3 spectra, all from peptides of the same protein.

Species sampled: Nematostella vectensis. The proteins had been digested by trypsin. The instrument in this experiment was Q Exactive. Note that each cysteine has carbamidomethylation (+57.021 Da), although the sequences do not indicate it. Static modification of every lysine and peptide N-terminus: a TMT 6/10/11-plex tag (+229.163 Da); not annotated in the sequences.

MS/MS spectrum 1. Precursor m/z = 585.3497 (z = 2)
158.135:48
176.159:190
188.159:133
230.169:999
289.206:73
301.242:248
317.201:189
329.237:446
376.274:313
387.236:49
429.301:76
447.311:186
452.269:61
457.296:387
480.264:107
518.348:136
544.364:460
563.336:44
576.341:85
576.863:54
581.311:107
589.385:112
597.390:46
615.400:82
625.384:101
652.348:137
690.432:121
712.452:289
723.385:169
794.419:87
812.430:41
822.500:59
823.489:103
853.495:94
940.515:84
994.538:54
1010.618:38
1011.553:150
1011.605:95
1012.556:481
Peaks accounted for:
m/z 376.274: y1
m/z 447.311: y2
m/z 518.348: y3
m/z 589.385: y4
m/z 690.432: y5
m/z 853.495: y6
m/z 317.201: b1
m/z 480.264: b2
m/z 581.311: b3
m/z 652.348: b4
m/z 723.385: b5
m/z 794.419: b6
m/z 429.301: y2-H2O
m/z 289.206: a1
m/z 452.269: a2
m/z 576.341: parent-H2O^2
m/z 230.169: intact tag
Shortlist:
#1 SYTAAAK, high

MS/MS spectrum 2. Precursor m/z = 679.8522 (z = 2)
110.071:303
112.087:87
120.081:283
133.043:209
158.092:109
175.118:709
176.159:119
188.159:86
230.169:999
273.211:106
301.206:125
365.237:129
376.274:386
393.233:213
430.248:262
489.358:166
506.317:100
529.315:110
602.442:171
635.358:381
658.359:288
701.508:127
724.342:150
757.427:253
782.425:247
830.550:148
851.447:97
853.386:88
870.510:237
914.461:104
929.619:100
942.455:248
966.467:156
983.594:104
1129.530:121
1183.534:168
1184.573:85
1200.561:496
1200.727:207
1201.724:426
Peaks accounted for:
m/z 175.118: y1
m/z 724.342: y5
m/z 853.386: y6
m/z 966.467: y7
m/z 393.233: b1
m/z 506.317: b2
m/z 635.358: b3
m/z 782.425: b4
m/z 942.455: b5
m/z 1184.573: b7
m/z 158.092: y1-NH3
m/z 365.237: a1
m/z 914.461: a5
m/z 112.087: immonium R-NH3
m/z 120.081: immonium F
m/z 133.043: immonium C(cam)
m/z 230.169: intact tag
Shortlist:
#1 YLEFCIER, high

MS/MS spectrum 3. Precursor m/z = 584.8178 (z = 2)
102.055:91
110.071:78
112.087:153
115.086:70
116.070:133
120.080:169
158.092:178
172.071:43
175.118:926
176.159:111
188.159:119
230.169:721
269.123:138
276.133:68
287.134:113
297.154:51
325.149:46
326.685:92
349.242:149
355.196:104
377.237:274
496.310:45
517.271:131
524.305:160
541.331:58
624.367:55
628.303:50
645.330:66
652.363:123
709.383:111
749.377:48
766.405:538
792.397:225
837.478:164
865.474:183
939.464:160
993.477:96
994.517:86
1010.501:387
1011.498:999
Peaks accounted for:
m/z 175.118: y1
m/z 517.271: y5
m/z 645.330: y6
m/z 792.397: y7
m/z 377.237: b1
m/z 524.305: b2
m/z 652.363: b3
m/z 709.383: b4
m/z 766.405: b5
m/z 865.474: b6
m/z 994.517: b7
m/z 158.092: y1-NH3
m/z 287.134: y2-NH3
m/z 628.303: y6-NH3
m/z 749.377: b5-NH3
m/z 349.242: a1
m/z 496.310: a2
m/z 624.367: a3
m/z 837.478: a6
m/z 276.133: FQ internal
m/z 102.055: immonium E
m/z 112.087: immonium R-NH3
m/z 120.080: immonium F
m/z 230.169: intact tag
Shortlist:
#1 FFQGGVER, high

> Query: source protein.
Vacuolar protein sorting-associated protein 18 homolog (NEMVEDRAFT_v1g85536, A7RKZ9).

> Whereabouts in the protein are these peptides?
FFQGGVER (155-162), SYTAAAK (414-420), YLEFCIER (620-627).

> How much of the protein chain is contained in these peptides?
Of the 940 residues in the protein, the peptides cover 23, or 2%.